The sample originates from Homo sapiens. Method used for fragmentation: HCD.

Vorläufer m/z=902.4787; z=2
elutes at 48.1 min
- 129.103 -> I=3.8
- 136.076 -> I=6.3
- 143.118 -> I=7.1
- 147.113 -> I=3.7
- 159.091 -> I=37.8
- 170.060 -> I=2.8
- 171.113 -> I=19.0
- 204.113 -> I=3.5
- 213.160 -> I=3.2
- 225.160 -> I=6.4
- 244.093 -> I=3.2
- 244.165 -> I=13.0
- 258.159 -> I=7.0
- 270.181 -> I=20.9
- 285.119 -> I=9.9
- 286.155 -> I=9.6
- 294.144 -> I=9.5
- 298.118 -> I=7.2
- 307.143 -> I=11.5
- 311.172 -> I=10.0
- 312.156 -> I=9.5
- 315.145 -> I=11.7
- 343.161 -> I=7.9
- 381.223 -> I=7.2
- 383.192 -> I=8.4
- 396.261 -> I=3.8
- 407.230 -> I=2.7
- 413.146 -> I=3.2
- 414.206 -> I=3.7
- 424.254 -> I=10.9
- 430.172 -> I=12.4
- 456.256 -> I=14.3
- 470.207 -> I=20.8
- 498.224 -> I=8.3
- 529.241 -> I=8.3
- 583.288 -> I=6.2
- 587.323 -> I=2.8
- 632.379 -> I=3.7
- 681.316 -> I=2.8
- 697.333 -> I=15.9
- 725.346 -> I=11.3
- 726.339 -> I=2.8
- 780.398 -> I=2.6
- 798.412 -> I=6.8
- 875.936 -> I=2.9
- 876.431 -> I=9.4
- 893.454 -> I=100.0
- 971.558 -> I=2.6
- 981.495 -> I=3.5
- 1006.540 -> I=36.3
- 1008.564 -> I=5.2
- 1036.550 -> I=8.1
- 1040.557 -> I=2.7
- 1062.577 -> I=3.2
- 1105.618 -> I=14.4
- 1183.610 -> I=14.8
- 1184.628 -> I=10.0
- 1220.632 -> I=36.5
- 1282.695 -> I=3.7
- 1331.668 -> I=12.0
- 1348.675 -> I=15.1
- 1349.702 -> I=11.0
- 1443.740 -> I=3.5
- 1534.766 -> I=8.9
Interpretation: GIVWQDVLPVNIYC(cam)K
Confidence in the match: 0.99
Alternative assignments: none found
Mods: carbamidomethylation on C14
Monoisotopic mass: 1802.9389 Da
Error: +2.2 ppm
Share of listed intensity explained: 70%
Backbone bonds with an ion: 12 of 14
Stretches of unproven order: G1-I2, P9-V10
Ions assigned: y1-H2O+ = 129.103, imm. Y = 136.076, a2+ = 143.118, y1+ = 147.113, imm. W = 159.091, b2+ = 171.113, int(IV) = 213.160, int(QD) = 244.093, int(VW-CO) = 258.159, b3+ = 270.181, int(VW) = 286.155, y2+ = 307.143, int(PVN) = 311.172, int(WQ) = 315.145, int(QDV) = 343.161, int(LPVN) = 424.254, int(WQD) = 430.172, b4+ = 456.256, y3+ = 470.207, int(VWQD) = 529.241, y4+ = 583.288, y5+ = 697.333, b7-H2O+ = 780.398, b7+ = 798.412, y7-NH3+ = 876.431, y7+ = 893.454, y8+ = 1006.540, y9+ = 1105.618, y10+ = 1220.632, y11-NH3+ = 1331.668, y12+ = 1534.766